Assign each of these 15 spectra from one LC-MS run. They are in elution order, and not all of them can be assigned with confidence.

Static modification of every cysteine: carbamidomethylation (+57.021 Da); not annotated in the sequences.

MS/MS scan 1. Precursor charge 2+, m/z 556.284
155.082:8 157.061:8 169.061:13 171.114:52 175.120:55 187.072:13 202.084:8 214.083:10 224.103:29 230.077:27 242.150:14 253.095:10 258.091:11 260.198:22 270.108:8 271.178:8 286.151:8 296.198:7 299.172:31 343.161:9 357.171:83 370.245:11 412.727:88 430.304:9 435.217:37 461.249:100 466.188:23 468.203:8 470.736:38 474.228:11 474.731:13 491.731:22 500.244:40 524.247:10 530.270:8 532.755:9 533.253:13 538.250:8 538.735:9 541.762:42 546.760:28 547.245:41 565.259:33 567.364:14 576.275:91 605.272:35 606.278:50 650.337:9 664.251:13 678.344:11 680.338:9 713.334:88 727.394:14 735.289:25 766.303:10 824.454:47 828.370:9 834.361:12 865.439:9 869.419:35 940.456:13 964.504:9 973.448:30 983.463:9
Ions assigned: 260.20 (y2); 430.30 (y4); 567.36 (y5); 727.39 (y6); 824.45 (y7); 412.73 (y7++); 187.07 (b2); 964.50 (y9-H2O); 169.06 (b2-H2O); 270.11 (b3-H2O); 664.25 (b6-H2O); 735.29 (b7-H2O); 834.36 (b8-H2O); 474.23 (b9-H2O++)
Peptide call: EGTPCHAVIK
Confidence: 95%
Also possible: none in contention
Cleavages seen: 6 of 9 | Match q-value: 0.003 | From protein: Molybdate ABC transporter, ATP-binding protein (modC, Q5LVK4) | Stretches of unproven order: E1-G2, A7-V8, I9-K10
Likely co-fragmented peptide: GLAGVHDSAQR/2 at m/z 555.79, with 171.11 (b2); 175.12 (y1); 242.15 (b3); 299.17 (b4); 461.25 (y4); 576.28 (y5); 713.33 (y6)

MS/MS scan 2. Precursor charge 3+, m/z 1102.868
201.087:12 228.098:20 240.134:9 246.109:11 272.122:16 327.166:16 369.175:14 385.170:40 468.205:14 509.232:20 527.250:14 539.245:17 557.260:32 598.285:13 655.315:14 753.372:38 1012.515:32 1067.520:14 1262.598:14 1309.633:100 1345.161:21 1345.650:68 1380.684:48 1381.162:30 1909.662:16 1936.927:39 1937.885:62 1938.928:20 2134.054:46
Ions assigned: -
Peptide call: not identified

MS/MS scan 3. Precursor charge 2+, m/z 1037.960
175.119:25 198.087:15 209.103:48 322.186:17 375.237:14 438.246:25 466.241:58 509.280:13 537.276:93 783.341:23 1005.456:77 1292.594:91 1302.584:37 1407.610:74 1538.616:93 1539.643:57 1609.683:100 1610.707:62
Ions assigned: -
Peptide call: no reliable match

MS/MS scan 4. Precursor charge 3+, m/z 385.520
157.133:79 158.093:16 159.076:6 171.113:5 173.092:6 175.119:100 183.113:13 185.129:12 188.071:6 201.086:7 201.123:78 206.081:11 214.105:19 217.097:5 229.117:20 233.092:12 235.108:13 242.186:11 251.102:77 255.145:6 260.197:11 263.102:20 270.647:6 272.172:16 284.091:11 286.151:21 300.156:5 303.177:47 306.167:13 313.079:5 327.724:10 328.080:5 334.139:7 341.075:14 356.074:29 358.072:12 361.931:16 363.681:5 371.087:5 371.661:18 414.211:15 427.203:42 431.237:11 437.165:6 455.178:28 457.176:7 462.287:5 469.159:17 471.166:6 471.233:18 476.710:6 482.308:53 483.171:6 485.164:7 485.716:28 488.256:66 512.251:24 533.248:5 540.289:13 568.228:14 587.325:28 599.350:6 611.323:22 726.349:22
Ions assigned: -
Peptide call: none found

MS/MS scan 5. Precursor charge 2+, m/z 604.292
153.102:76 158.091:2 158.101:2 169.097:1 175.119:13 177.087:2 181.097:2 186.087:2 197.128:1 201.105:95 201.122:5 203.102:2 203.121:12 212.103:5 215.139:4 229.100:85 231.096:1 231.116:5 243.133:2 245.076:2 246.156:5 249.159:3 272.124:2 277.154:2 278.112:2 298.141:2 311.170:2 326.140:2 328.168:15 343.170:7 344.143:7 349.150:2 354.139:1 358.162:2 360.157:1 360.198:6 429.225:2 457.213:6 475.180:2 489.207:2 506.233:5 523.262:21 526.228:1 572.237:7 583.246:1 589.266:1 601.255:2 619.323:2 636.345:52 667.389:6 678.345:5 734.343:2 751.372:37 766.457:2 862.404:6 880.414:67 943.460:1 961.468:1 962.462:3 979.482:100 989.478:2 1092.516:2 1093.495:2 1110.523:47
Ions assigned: 175.12 (y1); 246.16 (y2); 360.20 (y3); 523.26 (y4); 636.35 (y5); 751.37 (y6); 880.41 (y7); 979.48 (y8); 1110.52 (y9); 229.10 (b2); 328.17 (b3); 457.21 (b4); 572.24 (b5); 158.09 (y1-NH3); 343.17 (y3-NH3); 506.23 (y4-NH3); 619.32 (y5-NH3); 734.34 (y6-NH3); 862.40 (y7-H2O); 961.47 (y8-H2O); 962.46 (y8-NH3); 1092.52 (y9-H2O); 1093.50 (y9-NH3); 201.11 (a2); 186.09 (NA internal); 203.12 (MV-CO internal); 231.12 (MV internal); 245.08 (ED internal); 249.16 (IY-CO internal); 277.15 (IY internal); 278.11 (YN internal); 344.14 (VED internal); 349.15 (YNA internal); 358.16 (EDI internal); 360.16 (MVE internal)
Peptide call: PMVEDIYNAR
Confidence: 90%
Also possible: none in contention
Cleavages seen: 9 of 9 | Stretches of unproven order: none

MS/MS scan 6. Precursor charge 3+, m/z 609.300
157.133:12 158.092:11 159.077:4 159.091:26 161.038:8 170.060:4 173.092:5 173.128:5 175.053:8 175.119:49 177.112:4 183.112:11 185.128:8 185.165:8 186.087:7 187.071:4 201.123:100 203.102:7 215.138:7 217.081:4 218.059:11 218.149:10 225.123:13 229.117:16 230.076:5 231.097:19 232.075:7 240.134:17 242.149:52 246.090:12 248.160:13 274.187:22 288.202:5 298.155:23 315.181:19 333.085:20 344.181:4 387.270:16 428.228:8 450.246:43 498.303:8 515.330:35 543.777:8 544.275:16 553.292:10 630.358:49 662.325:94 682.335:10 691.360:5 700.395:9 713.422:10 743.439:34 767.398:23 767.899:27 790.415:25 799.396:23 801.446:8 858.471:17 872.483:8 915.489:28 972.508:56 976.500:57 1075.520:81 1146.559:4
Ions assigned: -
Peptide call: no peptide assigned
A peptide near this m/z would explain some peaks: TELATPTDVLR/2 at m/z 608.33, with 175.12 (y1); 231.10 (b2); 288.20 (y2); 344.18 (b3); 387.27 (y3); 700.40 (y6); 801.45 (y7); 872.48 (y8)

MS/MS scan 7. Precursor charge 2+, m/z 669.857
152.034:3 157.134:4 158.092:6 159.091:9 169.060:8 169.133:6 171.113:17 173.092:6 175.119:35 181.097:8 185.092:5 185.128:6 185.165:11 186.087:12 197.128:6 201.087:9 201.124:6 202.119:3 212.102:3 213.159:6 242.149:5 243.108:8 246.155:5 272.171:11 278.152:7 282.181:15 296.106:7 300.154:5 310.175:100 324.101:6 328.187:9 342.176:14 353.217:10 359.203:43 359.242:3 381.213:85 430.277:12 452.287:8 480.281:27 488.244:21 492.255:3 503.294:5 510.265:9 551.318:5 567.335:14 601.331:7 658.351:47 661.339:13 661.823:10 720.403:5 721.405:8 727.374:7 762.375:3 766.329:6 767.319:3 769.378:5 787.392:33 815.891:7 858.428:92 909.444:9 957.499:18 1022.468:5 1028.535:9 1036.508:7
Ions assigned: -
Peptide call: none found

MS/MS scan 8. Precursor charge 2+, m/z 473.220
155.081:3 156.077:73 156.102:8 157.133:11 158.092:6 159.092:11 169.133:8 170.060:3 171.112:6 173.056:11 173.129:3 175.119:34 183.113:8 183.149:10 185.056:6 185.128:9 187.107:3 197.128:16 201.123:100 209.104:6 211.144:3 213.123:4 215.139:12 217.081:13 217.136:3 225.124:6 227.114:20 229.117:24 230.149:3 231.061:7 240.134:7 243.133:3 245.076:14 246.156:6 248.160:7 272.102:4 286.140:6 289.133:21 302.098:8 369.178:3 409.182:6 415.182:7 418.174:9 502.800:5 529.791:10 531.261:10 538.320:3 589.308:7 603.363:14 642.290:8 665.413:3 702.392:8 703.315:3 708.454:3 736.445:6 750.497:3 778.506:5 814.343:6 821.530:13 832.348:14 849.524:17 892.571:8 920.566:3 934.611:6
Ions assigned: 175.12 (y1); 246.16 (y2); 531.26 (y6); 229.12 (b2); 415.18 (b4); 158.09 (y1-NH3); 201.12 (a2)
Peptide call: VEADGGNGAR
Confidence: 25%
Also possible: none in contention

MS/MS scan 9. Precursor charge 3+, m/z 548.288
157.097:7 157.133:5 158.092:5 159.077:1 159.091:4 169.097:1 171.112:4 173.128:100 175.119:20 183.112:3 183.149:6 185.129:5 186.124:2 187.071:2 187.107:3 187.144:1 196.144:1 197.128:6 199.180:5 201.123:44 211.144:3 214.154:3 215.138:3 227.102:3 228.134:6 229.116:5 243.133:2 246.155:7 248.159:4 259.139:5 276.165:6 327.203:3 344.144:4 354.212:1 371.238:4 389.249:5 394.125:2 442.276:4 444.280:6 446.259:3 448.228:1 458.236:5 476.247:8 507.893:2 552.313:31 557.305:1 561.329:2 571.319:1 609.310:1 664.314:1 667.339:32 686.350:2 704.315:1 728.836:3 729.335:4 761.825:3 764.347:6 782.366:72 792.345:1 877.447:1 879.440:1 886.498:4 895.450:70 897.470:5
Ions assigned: -
Peptide call: no reliable match

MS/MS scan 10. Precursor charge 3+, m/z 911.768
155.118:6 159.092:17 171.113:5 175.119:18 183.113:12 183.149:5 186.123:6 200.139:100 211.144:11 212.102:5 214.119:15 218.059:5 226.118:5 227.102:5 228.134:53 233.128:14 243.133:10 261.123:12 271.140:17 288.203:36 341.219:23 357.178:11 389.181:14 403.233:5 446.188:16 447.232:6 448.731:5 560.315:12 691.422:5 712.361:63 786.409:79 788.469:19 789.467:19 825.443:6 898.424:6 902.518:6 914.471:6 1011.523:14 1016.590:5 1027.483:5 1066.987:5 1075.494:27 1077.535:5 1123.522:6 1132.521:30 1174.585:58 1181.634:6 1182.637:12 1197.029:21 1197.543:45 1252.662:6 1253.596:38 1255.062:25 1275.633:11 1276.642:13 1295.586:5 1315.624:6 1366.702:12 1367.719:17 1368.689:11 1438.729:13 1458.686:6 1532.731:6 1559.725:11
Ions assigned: -
Peptide call: unidentified

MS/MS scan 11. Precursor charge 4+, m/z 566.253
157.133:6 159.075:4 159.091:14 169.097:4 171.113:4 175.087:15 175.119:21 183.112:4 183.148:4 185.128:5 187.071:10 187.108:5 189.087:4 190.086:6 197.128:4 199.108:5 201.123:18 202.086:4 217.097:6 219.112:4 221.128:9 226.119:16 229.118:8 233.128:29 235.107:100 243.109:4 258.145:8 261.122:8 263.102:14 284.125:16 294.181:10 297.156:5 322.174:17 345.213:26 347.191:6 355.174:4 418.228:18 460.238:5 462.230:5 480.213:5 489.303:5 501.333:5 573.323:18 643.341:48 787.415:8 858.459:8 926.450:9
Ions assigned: -
Peptide call: none found

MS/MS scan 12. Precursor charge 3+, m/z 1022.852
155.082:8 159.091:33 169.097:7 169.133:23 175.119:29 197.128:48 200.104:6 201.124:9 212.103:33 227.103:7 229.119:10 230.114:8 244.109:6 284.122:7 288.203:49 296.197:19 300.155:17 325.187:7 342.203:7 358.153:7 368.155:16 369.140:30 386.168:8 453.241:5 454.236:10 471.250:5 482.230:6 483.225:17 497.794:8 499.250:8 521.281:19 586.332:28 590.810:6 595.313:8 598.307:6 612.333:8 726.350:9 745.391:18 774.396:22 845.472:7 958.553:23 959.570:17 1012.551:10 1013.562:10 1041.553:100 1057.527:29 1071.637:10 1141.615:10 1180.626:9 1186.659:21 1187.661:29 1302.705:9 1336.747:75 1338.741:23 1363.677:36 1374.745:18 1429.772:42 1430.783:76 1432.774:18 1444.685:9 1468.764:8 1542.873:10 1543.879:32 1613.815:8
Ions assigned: 175.12 (y1); 586.33 (y5); 774.40 (y7); 1041.55 (y10); 521.28 (y10++); 1336.75 (y13); 244.11 (b2); 358.15 (b3); 1444.69 (b14); 296.20 (PVV internal); 325.19 (PLN internal); 159.09 (imm W)
Peptide call: WGNMVSATPSGGWLQSAPVVPGLGMPLNSR
Confidence: 90%
Also possible: none in contention
Cleavages seen: 8 of 29 | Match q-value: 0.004 | From protein: Gamma-glutamyltranspeptidase, putative (SPO0866, Q5LV36) | Stretches of unproven order: W1-G2, M4-L14, Q15-A17, P18-V20, P21-L23, G24-M25, P26-S29

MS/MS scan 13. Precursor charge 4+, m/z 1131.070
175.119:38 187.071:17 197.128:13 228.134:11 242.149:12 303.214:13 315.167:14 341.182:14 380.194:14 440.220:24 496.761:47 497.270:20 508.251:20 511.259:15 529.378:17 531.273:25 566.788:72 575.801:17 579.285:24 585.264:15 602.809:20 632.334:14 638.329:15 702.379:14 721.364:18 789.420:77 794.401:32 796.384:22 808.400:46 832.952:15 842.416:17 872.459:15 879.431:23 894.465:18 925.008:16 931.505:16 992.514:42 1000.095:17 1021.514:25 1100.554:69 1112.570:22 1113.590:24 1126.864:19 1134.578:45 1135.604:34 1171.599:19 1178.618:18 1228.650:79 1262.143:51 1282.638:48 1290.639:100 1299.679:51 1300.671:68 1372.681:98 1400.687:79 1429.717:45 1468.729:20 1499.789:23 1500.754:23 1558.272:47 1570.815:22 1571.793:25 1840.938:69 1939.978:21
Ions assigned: -
Peptide call: unidentified

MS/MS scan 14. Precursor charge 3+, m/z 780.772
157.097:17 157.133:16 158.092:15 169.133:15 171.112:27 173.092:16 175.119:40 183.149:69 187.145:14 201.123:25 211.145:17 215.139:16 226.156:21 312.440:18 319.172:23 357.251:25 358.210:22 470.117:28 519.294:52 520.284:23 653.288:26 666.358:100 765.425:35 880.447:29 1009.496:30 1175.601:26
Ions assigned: -
Peptide call: no confident match

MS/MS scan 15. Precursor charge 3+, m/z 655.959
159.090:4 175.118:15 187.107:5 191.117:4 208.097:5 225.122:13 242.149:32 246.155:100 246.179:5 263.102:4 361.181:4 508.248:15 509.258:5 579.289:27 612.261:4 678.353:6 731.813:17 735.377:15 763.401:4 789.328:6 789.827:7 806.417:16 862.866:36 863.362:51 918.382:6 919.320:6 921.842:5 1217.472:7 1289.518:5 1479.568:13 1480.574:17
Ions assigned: -
Peptide call: no confident match

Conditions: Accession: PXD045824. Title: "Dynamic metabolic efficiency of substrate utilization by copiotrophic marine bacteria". Species listed for the study: Alteromonas macleodii and Ruegeria pomeroyi DSS-3. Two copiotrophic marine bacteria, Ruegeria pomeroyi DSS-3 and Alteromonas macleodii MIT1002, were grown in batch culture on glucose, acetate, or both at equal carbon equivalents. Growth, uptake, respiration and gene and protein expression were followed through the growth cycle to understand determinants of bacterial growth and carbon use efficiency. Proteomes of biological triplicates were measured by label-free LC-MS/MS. Experimental condition: strain: DSS-3; material: cells; medium: acetate. The proteins underwent trypsin digestion. Spectra were acquired on Orbitrap Fusion.